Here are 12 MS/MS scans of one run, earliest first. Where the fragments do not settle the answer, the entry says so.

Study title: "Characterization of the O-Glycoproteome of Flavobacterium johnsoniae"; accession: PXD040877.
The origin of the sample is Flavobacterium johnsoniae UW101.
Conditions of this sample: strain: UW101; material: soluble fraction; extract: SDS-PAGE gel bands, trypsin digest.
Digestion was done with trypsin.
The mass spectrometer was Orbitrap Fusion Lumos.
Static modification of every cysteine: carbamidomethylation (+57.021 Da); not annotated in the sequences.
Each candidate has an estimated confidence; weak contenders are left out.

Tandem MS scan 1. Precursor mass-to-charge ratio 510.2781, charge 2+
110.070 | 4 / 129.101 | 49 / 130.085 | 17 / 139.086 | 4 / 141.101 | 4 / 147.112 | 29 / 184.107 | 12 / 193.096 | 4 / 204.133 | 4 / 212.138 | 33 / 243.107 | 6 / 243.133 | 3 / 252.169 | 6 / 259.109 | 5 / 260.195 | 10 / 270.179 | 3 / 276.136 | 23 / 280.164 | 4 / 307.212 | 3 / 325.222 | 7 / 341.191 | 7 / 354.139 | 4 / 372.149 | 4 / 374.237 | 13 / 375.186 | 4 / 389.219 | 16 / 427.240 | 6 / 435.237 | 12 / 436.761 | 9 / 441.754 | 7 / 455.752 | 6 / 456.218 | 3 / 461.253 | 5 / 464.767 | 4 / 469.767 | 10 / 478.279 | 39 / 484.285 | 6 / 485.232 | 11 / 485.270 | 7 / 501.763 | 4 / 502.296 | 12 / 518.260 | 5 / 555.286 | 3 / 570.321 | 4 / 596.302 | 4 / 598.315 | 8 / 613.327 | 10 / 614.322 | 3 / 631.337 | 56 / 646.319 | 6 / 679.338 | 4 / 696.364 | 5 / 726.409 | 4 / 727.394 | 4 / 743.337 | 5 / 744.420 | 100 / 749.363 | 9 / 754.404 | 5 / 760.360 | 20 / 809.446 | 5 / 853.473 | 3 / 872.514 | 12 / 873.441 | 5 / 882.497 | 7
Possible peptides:
  M[+15.9949]KLEQNIK (0.99)
Formula: C43H78N12O14S
Mass error: -6.3 ppm
Order taken from the database: none
Annotation: {"y1-18": 129.10, "y1-17": 130.09, "y1": 147.11, "b2-64": 212.14, "internal-QN": 243.11, "internal-LE": 243.13, "b2-17": 259.11, "y2": 260.20, "b2": 276.14, "b3-64": 325.22, "internal-EQN-18": 354.14, "internal-EQN": 372.15, "y3": 374.24, "b3": 389.22, "y7^2": 436.76, "precursor-64^2": 478.28, "y4-18": 484.29, "internal-LEQN": 485.23, "y4-17": 485.27, "precursor-17^2": 501.76, "y4": 502.30, "b4": 518.26, "y5-18": 613.33, "y5": 631.34, "b5": 646.32, "b6-64": 696.36, "y6-18": 726.41, "y6-17": 727.39, "b6-17": 743.34, "y6": 744.42, "b6": 760.36, "b7-64": 809.45, "y7": 872.51, "b7": 873.44}

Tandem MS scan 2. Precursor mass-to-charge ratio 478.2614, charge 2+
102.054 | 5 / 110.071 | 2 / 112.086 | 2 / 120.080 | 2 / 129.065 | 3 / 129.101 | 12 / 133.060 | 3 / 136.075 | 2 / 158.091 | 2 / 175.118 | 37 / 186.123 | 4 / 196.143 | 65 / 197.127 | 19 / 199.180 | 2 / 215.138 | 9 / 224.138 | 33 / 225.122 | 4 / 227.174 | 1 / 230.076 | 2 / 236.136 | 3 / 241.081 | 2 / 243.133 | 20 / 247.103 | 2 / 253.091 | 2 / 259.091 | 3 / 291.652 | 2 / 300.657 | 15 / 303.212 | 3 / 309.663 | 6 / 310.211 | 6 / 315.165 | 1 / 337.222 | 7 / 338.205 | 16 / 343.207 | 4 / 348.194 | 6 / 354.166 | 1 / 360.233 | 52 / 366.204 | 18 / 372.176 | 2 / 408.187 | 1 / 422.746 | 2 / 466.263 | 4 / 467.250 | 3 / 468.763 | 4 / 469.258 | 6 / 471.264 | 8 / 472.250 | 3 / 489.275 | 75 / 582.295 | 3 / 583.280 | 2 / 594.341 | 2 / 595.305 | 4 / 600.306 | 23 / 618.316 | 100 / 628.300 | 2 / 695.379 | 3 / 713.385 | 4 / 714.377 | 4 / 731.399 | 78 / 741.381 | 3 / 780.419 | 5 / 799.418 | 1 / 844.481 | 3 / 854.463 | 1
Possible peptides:
  [-17.0265]-QLLEEGKR (0.99)
Formula: C41H70N12O14
Mass error: -5.4 ppm
Order taken from the database: none
Annotation: {"E immonium": 102.05, "R-17 immonium": 112.09, "y1-17": 158.09, "y1": 175.12, "internal-GK": 186.12, "a2": 197.13, "internal-LL-28": 199.18, "internal-LE-28": 215.14, "b2": 225.12, "internal-LL": 227.17, "y4-18^2": 236.14, "internal-EE-18": 241.08, "internal-LE": 243.13, "internal-EE": 259.09, "y5-18^2": 300.66, "y2": 303.21, "y5^2": 309.66, "a3": 310.21, "internal-EGK": 315.17, "b3": 338.21, "y3-17": 343.21, "internal-LEE-18": 354.17, "y3": 360.23, "y6^2": 366.20, "internal-LEE": 372.18, "y7^2": 422.75, "b4": 467.25, "precursor-18^2": 469.26, "y4-18": 471.26, "y4-17": 472.25, "y4": 489.28, "y5-18": 600.31, "y5": 618.32, "y6-18": 713.39, "y6-17": 714.38, "y6": 731.40, "y7": 844.48}

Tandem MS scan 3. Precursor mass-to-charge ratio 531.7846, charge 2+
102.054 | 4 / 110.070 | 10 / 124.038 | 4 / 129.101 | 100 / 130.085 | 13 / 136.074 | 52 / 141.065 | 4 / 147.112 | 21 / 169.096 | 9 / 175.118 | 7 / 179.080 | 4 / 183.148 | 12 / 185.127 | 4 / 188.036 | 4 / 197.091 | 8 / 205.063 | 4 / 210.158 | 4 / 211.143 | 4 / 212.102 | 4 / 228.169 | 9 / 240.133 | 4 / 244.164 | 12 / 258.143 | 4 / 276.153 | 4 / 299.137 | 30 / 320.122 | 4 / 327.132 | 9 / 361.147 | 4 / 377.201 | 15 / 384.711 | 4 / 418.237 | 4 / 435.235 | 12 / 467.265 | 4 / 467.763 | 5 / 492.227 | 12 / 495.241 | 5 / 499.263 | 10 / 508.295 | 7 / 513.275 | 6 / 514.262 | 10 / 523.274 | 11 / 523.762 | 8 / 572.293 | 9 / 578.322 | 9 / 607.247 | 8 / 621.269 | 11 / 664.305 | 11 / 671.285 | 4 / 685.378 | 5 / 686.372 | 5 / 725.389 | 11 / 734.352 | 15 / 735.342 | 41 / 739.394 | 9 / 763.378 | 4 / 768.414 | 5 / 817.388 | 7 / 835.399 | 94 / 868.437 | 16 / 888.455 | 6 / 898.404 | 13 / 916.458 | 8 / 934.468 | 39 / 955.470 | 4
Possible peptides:
  KVTLEDTEK (0.99)
Formula: C45H79N11O18
Mass error: -5.5 ppm
Order taken from the database: none
Annotation: {"E immonium": 102.05, "y1-18": 129.10, "y1-17": 130.09, "y1": 147.11, "b2-18": 210.16, "b2-17": 211.14, "b2": 228.17, "y2-18": 258.14, "y2": 276.15, "y3": 377.20, "y4": 492.23, "precursor-17^2": 523.27, "y5": 621.27, "b6": 686.37, "y6": 734.35, "y7-18": 817.39, "y7": 835.40, "a8": 888.46, "b8": 916.46, "y8": 934.47}
Probable co-eluting peptide: YYAMDRDK (2+), giving b2 327.13, y3 418.24, y5 664.31, y6 735.34, y7 898.40

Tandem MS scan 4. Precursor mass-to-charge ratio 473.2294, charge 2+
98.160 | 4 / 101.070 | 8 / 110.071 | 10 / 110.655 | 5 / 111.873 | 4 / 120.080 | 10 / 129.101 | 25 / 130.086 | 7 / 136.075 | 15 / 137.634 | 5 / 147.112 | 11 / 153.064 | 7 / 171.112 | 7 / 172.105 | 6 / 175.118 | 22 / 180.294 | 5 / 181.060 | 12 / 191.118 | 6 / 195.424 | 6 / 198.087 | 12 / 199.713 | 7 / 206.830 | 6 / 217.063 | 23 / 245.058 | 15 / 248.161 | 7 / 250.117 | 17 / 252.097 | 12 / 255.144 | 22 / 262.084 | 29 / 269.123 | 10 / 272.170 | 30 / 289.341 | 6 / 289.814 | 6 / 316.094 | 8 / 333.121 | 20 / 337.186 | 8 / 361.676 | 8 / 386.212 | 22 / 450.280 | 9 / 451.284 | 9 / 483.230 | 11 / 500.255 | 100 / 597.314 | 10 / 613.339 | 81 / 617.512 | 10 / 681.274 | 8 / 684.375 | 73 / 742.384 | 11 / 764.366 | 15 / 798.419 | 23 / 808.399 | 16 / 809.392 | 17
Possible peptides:
  M[+15.9949]NAINNPR (0.99)
Formula: C37H64N14O13S
Mass error: -5.9 ppm
Order taken from the database: none
Annotation: {"y1": 175.12, "b2-64": 198.09, "b2-17": 245.06, "y2-17": 255.14, "b2": 262.08, "b3-64": 269.12, "y2": 272.17, "b3-17": 316.09, "b3": 333.12, "y3": 386.21, "y4-17": 483.23, "y4": 500.26, "y5": 613.34, "y6": 684.38, "y7": 798.42}

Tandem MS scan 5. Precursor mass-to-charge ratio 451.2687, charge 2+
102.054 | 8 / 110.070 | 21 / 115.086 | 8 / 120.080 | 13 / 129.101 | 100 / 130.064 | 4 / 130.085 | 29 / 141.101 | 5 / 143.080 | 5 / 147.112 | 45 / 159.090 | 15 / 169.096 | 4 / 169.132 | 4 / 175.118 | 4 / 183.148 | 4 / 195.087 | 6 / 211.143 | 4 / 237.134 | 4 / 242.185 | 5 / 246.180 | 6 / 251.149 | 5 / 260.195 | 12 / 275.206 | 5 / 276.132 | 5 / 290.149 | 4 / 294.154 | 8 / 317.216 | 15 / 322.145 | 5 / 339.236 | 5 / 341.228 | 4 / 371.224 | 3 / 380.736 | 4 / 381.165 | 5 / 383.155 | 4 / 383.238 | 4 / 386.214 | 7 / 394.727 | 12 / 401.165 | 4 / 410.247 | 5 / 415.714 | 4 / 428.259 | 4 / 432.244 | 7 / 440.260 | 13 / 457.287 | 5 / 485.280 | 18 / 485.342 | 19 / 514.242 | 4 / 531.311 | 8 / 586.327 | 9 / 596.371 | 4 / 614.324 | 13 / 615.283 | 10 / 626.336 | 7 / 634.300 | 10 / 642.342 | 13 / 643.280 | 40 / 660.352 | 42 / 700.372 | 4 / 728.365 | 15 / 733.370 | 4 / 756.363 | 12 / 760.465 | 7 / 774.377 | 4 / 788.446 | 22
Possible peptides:
  IKEVDGIK (0.99)
Formula: C40H72N10O13
Mass error: -5.7 ppm
Order taken from the database: none
Annotation: {"E immonium": 102.05, "y1-18": 129.10, "y1-17": 130.09, "y1": 147.11, "b2": 242.19, "y2": 260.20, "y3": 317.22, "b3": 371.22, "y7-17^2": 386.21, "y7^2": 394.73, "internal-EVDG": 401.17, "y4": 432.24, "y5": 531.31, "b6": 642.34, "y6": 660.35, "y7": 788.45}

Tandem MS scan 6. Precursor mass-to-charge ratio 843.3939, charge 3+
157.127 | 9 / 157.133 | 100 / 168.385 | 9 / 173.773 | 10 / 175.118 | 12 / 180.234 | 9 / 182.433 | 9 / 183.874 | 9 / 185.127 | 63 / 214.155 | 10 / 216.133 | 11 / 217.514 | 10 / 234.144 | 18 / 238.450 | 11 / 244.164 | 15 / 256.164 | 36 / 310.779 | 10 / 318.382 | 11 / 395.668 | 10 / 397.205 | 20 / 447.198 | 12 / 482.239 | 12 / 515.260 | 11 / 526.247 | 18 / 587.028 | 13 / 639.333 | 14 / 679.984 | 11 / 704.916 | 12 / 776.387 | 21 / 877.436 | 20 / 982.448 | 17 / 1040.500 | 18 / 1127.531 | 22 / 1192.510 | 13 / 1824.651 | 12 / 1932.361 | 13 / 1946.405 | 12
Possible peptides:
  AIAAGENSDEKSDLSYTHLEYSK (0.90)
Formula: C108H166N28O42
Mass error: -4.6 ppm
Order taken from the database: A1-I2, A4-L14, S22-K23
Annotation: {"a2": 157.13, "b2": 185.13, "y2-18": 216.13, "y2": 234.14, "b3": 256.16, "y3": 397.21, "internal-YTHL": 515.26, "y4": 526.25, "y5": 639.33, "y6": 776.39, "y7": 877.44, "y8": 1040.50, "y9": 1127.53}

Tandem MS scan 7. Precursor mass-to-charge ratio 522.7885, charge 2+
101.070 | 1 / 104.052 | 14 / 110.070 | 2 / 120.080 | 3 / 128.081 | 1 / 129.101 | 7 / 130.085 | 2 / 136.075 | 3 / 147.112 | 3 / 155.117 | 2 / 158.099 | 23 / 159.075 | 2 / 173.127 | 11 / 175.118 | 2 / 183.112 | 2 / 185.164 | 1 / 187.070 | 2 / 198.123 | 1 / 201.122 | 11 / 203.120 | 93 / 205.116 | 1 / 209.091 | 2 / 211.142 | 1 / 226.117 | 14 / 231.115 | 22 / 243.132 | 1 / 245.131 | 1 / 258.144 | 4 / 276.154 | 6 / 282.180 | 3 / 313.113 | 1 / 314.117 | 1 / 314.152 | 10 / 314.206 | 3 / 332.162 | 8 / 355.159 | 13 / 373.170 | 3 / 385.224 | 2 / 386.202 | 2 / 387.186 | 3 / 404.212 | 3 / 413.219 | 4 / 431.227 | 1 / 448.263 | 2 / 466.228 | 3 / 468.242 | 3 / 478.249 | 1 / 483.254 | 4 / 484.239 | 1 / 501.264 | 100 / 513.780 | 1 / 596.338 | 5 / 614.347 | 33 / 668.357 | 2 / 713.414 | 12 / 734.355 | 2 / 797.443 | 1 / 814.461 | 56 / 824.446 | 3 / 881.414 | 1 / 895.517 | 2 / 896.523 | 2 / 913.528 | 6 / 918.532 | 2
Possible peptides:
  MVTVLPQEK (0.99)
Formula: C46H81N11O14S
Mass error: -5.8 ppm
Order taken from the database: none
Annotation: {"Q immonium": 101.07, "M immonium": 104.05, "y1-18": 129.10, "y1-17": 130.09, "y1": 147.11, "internal-VT-28": 173.13, "internal-VT-18": 183.11, "internal-PQ-28": 198.12, "internal-VT": 201.12, "a2": 203.12, "internal-LP": 211.14, "internal-PQ": 226.12, "b2": 231.12, "y2-18": 258.14, "y2": 276.15, "b3-18": 314.15, "internal-TVL": 314.21, "b3": 332.16, "internal-PQE": 355.16, "y3-18": 386.20, "y3-17": 387.19, "y3": 404.21, "b4-18": 413.22, "b4": 431.23, "y8-18^2": 448.26, "internal-LPQE": 468.24, "y4-18": 483.25, "y4-17": 484.24, "y4": 501.26, "precursor-18^2": 513.78, "y5-18": 596.34, "y5": 614.35, "y6": 713.41, "y7-17": 797.44, "y7": 814.46, "y8-18": 895.52, "y8-18 isotope": 896.52, "y8": 913.53}

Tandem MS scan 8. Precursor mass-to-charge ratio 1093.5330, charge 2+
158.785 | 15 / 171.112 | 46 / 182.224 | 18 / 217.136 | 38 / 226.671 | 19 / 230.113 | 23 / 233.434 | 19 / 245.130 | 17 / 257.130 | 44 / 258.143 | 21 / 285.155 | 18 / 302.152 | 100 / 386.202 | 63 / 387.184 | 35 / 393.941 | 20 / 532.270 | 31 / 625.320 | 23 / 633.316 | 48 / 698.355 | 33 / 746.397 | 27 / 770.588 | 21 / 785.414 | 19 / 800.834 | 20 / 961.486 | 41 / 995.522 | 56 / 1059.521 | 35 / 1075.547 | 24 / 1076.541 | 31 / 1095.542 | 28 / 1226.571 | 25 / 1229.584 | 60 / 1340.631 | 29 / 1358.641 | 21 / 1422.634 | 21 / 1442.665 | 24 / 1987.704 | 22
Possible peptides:
  GIMLNGGSVQHMSQLTQQEK (0.90)
Formula: C90H152N28O31S2
Mass error: -4.8 ppm
Order taken from the database: G1-I2, L4-Q10, H11-M12, S13-Q14, Q17-K20
Annotation: {"b2": 171.11, "internal-IM-28": 217.14, "internal-TQ": 230.11, "internal-IM": 245.13, "y2-18": 258.14, "internal-LNG": 285.16, "b3": 302.15, "y3-18": 386.20, "y3-17": 387.18, "y4": 532.27, "y5": 633.32, "y6": 746.40, "y8": 961.49, "y10": 1229.58, "y11-17": 1340.63, "b14-18": 1422.63}

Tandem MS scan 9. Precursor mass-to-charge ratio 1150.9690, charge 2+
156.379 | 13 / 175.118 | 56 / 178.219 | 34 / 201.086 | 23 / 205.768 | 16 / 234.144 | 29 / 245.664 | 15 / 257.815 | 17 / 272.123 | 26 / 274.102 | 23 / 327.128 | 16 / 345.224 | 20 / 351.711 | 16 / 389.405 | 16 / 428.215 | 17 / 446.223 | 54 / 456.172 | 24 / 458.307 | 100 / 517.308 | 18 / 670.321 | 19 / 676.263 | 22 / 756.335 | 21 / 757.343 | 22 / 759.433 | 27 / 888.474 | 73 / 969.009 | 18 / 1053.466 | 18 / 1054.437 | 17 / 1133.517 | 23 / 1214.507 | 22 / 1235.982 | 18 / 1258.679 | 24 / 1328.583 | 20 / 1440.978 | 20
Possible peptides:
  MSEGAEASFIDQM[+15.9949]MSSHPDSK (0.55)
  MSEGAEASFIDQMM[+15.9949]SSHPDSK (0.30)
  M[+15.9949]SEGAEASFIDQMMSSHPDSK (0.05)
Localization is not certain.
Annotation (best match): {"y2": 234.14, "y4-18": 428.22, "y4": 446.22, "y6": 670.32, "b7": 676.26, "y7": 757.34, "y11-64": 1214.51}

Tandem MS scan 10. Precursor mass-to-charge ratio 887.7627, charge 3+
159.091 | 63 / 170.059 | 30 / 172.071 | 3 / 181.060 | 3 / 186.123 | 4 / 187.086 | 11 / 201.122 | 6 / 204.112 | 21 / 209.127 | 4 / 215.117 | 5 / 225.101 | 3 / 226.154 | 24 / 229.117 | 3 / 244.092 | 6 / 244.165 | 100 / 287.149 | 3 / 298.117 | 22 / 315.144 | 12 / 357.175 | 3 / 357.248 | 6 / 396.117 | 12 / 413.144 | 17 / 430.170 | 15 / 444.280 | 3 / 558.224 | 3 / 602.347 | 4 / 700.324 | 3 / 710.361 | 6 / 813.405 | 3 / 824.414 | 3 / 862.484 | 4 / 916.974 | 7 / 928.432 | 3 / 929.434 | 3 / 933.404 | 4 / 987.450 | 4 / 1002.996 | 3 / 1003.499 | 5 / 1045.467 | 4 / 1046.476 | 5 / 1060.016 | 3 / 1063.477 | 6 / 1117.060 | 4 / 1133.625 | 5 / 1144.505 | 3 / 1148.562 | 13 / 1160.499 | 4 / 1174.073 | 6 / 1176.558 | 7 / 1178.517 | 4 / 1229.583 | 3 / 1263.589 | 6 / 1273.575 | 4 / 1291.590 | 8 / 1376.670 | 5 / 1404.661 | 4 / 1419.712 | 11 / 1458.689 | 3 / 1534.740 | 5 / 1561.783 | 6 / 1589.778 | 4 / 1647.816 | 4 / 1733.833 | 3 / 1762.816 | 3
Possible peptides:
  WQDLNGDGKIDGNDRDFLGTSLPK (0.99)
Formula: C115H177N33O40
Mass error: -6.3 ppm
Order taken from the database: W1-Q2, G6-D7, G8-K9, G12-D14, R15-L18, G19-T20, P23-K24
Annotation: {"W immonium": 159.09, "internal-NG": 172.07, "internal-GK": 186.12, "internal-SL": 201.12, "y2-18": 226.15, "internal-DL": 229.12, "internal-QD": 244.09, "y2": 244.17, "a2": 287.15, "b2-17": 298.12, "b2": 315.14, "internal-QDL": 357.18, "y3": 357.25, "b3-17": 413.14, "b3": 430.17, "y4": 444.28, "y6": 602.35, "y13^2": 710.36, "y15^2": 824.41, "y17^2": 916.97, "y19^2": 1003.00, "y19^2 isotope": 1003.50, "y20^2": 1060.02, "y10": 1133.63, "b21-17^2": 1144.51, "y22^2": 1174.07, "y23-17^2": 1229.58, "y13": 1419.71, "y14": 1534.74, "y15": 1647.82}

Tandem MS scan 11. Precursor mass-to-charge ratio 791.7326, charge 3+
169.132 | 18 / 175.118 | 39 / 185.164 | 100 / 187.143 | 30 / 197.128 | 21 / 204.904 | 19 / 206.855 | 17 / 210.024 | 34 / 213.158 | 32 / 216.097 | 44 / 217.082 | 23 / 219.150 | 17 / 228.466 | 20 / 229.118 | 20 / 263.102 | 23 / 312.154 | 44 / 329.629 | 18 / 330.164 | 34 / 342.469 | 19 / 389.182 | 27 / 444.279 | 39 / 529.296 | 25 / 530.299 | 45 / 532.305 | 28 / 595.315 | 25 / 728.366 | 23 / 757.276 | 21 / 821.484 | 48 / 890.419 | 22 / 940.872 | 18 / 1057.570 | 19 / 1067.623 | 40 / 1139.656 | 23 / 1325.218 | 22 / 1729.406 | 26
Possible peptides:
  IDTLAFDEESNAFVIIEYKR (0.90)
Formula: C108H165N25O35
Mass error: -5.9 ppm
Order taken from the database: I1-D2, L4-A12, F13-V14, E17-K19
Annotation: {"y1": 175.12, "b2": 229.12, "b3-18": 312.15, "b3": 330.16, "y4": 595.32, "y6": 821.48, "y8": 1067.62}

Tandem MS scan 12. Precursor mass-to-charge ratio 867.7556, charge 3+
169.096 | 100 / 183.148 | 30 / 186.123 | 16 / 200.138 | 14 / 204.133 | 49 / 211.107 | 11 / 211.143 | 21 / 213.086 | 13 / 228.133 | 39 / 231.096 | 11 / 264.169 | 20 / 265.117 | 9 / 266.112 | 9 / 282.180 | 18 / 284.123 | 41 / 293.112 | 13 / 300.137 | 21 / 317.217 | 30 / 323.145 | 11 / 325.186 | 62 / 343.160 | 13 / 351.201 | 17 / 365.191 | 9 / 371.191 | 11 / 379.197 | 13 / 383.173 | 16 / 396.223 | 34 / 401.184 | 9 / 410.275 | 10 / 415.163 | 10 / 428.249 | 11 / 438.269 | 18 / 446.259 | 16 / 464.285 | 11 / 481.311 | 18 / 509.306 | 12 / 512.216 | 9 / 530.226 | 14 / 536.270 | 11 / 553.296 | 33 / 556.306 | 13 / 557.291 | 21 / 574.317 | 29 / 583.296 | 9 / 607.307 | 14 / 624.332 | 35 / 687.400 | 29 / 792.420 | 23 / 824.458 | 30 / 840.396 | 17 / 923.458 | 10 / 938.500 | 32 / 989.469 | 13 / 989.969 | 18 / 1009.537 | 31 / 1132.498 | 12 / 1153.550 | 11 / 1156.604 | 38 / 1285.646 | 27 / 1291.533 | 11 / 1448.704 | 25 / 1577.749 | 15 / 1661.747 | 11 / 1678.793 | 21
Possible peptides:
  APLNLDPAMTEYEFANHIQELGK (0.99)
Formula: C116H177N29O37S
Mass error: -5.0 ppm
Order taken from the database: A1-P2, P7-A8, G22-K23
Annotation: {"b2": 169.10, "internal-PL-28": 183.15, "y2-18": 186.12, "internal-LN-28": 200.14, "y2": 204.13, "internal-PL": 211.14, "internal-DP": 213.09, "internal-LN": 228.13, "internal-TE": 231.10, "b3-18": 264.17, "internal-EY-28": 265.12, "b3": 282.18, "internal-DPA": 284.12, "internal-EY": 293.11, "internal-PAM": 300.14, "y3": 317.22, "internal-ANH": 323.15, "internal-PLN": 325.19, "internal-NLD": 343.16, "internal-NHI": 365.19, "internal-IQE": 371.19, "b4-17": 379.20, "b4": 396.22, "internal-PAMT": 401.18, "internal-DPAM": 415.16, "y4-18": 428.25, "internal-PLNL": 438.27, "y4": 446.26, "a5": 481.31, "b5": 509.31, "internal-PAMTE": 530.23, "internal-PLNLD": 553.30, "y5-18": 556.31, "y5-17": 557.29, "y5": 574.32, "b6-17": 607.31, "b6": 624.33, "y6": 687.40, "b8": 792.42, "y7": 824.46, "b9": 923.46, "y8": 938.50, "y17^2": 989.47, "y17^2 isotope": 989.97, "y9": 1009.54, "b11": 1153.55, "y10": 1156.60, "y11": 1285.65, "y12": 1448.70, "y13": 1577.75, "y14": 1678.79}